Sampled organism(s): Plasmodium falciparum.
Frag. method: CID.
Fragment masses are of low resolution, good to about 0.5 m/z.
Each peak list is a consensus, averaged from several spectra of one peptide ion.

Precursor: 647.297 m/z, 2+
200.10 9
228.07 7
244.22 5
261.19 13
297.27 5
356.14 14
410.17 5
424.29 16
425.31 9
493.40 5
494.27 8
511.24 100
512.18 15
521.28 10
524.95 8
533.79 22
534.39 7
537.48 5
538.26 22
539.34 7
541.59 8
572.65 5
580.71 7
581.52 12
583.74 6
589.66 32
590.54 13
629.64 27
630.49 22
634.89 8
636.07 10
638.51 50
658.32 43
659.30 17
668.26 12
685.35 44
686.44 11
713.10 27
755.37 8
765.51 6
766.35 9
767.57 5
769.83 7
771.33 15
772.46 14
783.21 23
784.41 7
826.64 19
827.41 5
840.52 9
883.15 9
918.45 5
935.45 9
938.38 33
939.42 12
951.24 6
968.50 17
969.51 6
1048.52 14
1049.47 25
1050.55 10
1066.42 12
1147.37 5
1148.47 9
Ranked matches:
1. NLQS(+79.97)LFSYNK: 99%
Formula: C55H85N14O20P; Calculated monoisotopic mass: 1292.5802 Da; Share of listed intensity explained: 63%; Bond coverage: 8 of 9; Residues whose order the peaks leave open: N1-L2
Identified fragments: y2 (261.19), y3 (424.29), y4 (511.24), y5 (658.32), y6 (771.33), y7 (938.38), y8 (1066.42), y8 2+ (533.79), b2 (228.07), b3 (356.14), b6 (783.21), b9 (1147.37), y2-NH3 (244.22), y4-NH3 (494.27), y7-H3PO4 (840.52), y8-H3PO4 (968.50), b5-H3PO4 (538.26), b6-H3PO4 (685.35), b6-NH3 (766.35), b8-H3PO4 (935.45), b9-H3PO4 (1049.47), a2 (200.10), a6 (755.37), parent-H2O 2+ (638.51), y4 isotope (512.18), b5-H3PO4 isotope (539.34), y5 isotope (659.30), b6-H3PO4 isotope (686.44), y7 isotope (939.42), y8-H3PO4 isotope (969.51), b9-H3PO4 isotope (1050.55)